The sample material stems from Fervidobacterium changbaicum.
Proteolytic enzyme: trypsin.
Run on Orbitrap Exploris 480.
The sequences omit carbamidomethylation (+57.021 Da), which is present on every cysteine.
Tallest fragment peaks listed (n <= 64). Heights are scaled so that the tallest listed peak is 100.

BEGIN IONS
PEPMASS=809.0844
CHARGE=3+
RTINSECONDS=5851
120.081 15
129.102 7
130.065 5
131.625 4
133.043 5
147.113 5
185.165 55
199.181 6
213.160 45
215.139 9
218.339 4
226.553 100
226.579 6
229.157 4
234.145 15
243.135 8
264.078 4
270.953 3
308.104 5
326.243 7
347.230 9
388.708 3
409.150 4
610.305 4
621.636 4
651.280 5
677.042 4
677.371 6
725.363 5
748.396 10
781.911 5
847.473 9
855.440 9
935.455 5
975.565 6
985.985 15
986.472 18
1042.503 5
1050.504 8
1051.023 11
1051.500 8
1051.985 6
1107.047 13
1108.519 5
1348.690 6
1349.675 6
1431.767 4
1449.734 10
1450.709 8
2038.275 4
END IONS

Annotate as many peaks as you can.
ion	m/z
y1 +K	147.113
y2 +S	234.145
y3 +L	347.230
y6 +ACV	677.371
y7 +A	748.396
y8 +V	847.473
y9 +K	975.565
y12 +DEE	1348.690
y13 +T	1449.734
y13 2+	725.363
y14 2+ +L	781.911
y15 2+ +F	855.440
y16 2+ +C	935.455
y17 2+ +T	985.985
y18 2+ +E	1050.504
y19 2+ +I	1107.047
b2 +VI	213.160
b3 +I	326.243
y1-H2O	129.102
y4-NH3 2+	215.139
a2	185.165
IE internal	243.135
imm F	120.081
imm C(cam)	133.043

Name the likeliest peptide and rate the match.
  VIIETCFLTDEEKVAACVLSK (firm)

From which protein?
Deoxyribose-phosphate aldolase (deoC, A0AAE6CE96), residues 151 to 171.

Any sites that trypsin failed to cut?
1 found, after K13.